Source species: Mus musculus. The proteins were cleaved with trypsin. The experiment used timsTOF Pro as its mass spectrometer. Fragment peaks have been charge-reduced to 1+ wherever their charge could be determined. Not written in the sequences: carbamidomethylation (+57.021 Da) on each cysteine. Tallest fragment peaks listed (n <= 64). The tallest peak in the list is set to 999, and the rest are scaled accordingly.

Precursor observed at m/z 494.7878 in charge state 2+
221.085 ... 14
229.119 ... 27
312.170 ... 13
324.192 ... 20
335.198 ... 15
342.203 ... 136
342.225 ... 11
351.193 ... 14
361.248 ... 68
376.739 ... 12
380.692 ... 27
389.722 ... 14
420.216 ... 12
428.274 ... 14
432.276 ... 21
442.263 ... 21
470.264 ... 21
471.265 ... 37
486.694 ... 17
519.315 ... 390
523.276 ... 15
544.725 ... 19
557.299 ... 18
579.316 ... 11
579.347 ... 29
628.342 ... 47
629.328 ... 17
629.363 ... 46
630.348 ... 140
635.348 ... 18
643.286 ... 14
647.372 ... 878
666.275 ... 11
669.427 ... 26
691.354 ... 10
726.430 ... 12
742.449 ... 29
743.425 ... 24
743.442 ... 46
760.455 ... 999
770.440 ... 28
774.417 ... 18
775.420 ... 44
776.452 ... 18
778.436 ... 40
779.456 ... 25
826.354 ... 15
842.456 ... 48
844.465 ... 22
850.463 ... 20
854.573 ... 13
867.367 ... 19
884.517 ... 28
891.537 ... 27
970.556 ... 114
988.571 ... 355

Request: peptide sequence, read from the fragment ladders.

The precursor m/z of 494.7878 at charge 2+ translates to a neutral mass of 987.561 Da.

y ladder from the C-terminus, baseline water + proton = 19.018:
y? 361.248: +342.230 = residues not identified by this step
y? 432.276: +71.028 = A
y? 519.315: +87.039 = S
y? 647.372: +128.057 = Q
y? 760.455: +113.083 = L/I
Gap from the last y ion to MH+: 228.11 = perhaps D + L/I, or E + V (order unknown)

Start at 1.007 (a proton) and follow the b series from the N-terminus:
b2 229.119: +228.112 = perhaps D + L/I, or E + V, or M + P (order unknown)
b3 342.203: +113.084 = L/I
b4 470.264: +128.061 = Q
b5 557.299: +87.035 = S
b6 628.342: +71.043 = A
b? 842.456: +214.114 = perhaps D + V, or L/I + T (order unknown)
Mass difference, last b ion to MH+ minus H2O: 128.10 = K

Partial sequence: [228.112 Da]LQSA[214.114 Da]K. Read L as L or I.

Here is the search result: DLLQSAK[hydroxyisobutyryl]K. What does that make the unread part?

Gap 228.112 -> DL (228.111)
Gap 214.114 -> K[hydroxyisobutyryl] (214.132)
Total: 987.560 Da calculated, 987.561 Da from the precursor.

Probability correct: 0.85
Annotation: b2 (229.119); y5^2 (324.192); b3 (342.203); y2 (361.248); y7-18^2 (428.274); y3 (432.276); a4 (442.263); b4 (470.264); y4 (519.315); b5 (557.299); b6 (628.342); y5-18 (629.363); y5-17 (630.348); y5 (647.372); y6-18 (742.449); y6-17 (743.425); y6 (760.455); b7 (842.456); parent (988.571)